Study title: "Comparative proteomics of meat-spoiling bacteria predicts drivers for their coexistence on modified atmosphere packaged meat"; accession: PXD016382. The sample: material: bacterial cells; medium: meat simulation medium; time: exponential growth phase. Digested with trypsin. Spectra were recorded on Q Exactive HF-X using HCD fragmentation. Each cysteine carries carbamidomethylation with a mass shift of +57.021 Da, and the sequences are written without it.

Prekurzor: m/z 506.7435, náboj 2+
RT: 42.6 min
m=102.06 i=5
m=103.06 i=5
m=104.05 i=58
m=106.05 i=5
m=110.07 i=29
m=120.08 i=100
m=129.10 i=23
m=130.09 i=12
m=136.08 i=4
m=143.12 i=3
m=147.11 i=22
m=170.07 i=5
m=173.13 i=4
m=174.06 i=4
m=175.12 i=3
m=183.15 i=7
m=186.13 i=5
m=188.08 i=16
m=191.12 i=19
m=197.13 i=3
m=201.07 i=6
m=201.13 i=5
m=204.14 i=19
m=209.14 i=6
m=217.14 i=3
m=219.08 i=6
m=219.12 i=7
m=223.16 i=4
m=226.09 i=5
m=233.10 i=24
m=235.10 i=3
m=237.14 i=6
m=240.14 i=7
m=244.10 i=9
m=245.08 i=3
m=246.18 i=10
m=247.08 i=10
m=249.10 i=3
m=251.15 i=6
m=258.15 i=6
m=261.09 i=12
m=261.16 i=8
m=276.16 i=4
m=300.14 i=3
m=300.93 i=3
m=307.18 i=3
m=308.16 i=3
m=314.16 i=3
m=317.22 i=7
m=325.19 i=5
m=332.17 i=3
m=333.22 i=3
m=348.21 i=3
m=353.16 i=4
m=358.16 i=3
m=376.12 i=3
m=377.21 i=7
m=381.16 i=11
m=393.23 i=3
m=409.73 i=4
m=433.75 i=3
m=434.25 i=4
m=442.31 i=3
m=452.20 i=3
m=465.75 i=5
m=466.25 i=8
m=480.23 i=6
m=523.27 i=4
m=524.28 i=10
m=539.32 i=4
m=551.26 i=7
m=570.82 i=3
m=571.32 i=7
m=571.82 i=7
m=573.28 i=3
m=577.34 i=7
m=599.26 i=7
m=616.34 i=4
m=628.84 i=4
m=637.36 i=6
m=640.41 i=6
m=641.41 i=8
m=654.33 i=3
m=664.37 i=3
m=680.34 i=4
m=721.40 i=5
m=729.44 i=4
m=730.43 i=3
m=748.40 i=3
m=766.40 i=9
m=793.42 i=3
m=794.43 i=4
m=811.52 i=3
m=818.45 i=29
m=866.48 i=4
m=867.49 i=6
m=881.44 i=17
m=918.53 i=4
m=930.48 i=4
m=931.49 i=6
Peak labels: 147.11 y1, 276.16 y2, 377.21 y3, 524.28 y4, 637.36 y5, 766.40 y6, 881.44 y7, 247.08 b2, 376.12 b3, 129.10 y1-H2O, 130.09 y1-NH3, 258.15 y2-H2O, 748.40 y6-H2O, 219.08 a2, 358.16 internal DEL, 102.06 immonium E, 104.05 immonium M, 120.08 immonium F
First choice: MDELFTEK (very high, 99%)
Modifications: none; Chemical formula: C44H69N9O16S; Precursor error: +14.0 ppm; Backbone bonds with an ion: 7 of 7; Species: Carnobacterium maltaromaticum; Observed mass: 1011.472 Da